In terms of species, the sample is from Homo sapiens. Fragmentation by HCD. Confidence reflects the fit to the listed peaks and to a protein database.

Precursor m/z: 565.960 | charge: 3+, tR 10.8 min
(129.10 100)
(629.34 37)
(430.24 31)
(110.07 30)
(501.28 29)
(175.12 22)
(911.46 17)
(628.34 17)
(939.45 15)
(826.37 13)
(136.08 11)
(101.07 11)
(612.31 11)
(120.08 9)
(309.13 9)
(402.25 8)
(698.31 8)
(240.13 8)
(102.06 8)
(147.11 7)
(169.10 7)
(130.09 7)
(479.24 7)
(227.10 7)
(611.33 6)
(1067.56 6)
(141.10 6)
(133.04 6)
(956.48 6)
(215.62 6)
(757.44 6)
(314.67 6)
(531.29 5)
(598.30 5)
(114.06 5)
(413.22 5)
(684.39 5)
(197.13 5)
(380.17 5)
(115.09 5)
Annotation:
y1 +R	175.12
y4 +PAS	430.24
y4^2+	215.62
y5 +A	501.28
y6 +Q	629.34
y7 +K	757.44
b1 +(ac)-A	114.06
b6	698.31
b8 +AG	826.37
b9 +L	939.45
b10 +K	1067.56
b11^2+ +Q	598.30
y4-17	413.22
y6-18	611.33
y6-17	612.31
a9	911.46
APA internal	240.13
Q immonium	101.07
Match: (ac)-ADTPRDAGLKQAPASR
Estimated confidence: fairly high, 90%
Formula: C70H118N24O25
Monoisotopic mass: 1694.8700 Da
Explained intensity: 47%
Organism: Homo sapiens
Observed mass: 1694.858 Da